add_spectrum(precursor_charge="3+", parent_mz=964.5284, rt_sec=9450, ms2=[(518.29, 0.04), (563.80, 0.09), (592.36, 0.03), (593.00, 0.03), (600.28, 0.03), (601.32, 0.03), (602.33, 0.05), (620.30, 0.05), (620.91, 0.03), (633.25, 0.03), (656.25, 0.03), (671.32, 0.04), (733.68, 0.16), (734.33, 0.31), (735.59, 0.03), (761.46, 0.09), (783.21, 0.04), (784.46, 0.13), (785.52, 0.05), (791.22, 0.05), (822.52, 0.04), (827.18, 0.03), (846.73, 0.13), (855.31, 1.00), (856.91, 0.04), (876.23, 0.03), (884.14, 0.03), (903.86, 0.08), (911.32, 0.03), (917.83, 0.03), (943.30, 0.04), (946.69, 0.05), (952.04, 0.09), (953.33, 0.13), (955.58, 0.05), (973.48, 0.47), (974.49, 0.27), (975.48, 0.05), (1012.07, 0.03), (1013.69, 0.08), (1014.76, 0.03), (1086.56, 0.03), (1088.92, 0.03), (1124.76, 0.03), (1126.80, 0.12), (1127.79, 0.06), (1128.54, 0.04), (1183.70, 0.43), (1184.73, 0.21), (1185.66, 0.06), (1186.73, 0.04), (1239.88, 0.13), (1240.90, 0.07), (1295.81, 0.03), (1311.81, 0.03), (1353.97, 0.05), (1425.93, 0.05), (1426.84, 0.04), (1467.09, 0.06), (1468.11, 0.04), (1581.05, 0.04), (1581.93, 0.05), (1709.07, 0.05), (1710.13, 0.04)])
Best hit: (tmt)-QIEAITQILNLNQPIPDQDELTR, very strong, 99%
Elemental formula: C123[13C]4H212N33[15N]O42; Monoisotopic mass: 2890.5603 Da; Precursor error: +1.1 ppm; Matched intensity: 72%; Bonds covered: 12 of 22; Protein: Sec1-like protein (PAPYR_4710, A0ABQ8UJK4); Protein positions: 484-506; Residues the ladder does not order: Q1-I5, T6-Q7, P16-D17, Q18-D19, E20-R23
Interpreted peaks: 518.29 [y(4)], 761.46 [y(6)], 973.48 [y(8)], 1086.56 [y(9)], 1183.70 [y(10)], 592.36 [y(10)^2], 1311.81 [y(11)], 1425.93 [y(12)], 827.18 [y(14)^2], 784.46 [b(5)], 1013.69 [b(7)], 1126.80 [b(8)], 1239.88 [b(9)], 1353.97 [b(10)], 1467.09 [b(11)], 734.33 [b(11)^2], 1581.05 [b(12)], 791.22 [b(12)^2], 1709.07 [b(13)], 855.31 [b(13)^2], 903.86 [b(14)^2], 955.58 [y(8)-H2O], 785.52 [b(5) 13C], 974.49 [y(8) 13C], 1014.76 [b(7) 13C], 1127.79 [b(8) 13C], 1184.73 [y(10) 13C], 1240.90 [b(9) 13C], 1426.84 [y(12) 13C], 1468.11 [b(11) 13C], 1710.13 [b(13) 13C]

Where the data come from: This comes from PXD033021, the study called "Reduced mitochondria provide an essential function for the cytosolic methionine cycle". Sample from Paratrimastix pyriformis. Experimental condition: material: cells; tmt channels: differential centrifugation subcellular fractions (LOPIT). The peptides come from proteins digested with trypsin. MS/MS on Orbitrap Fusion, fragmentation by CID. The fragment scans are low resolution (about ±0.5 m/z).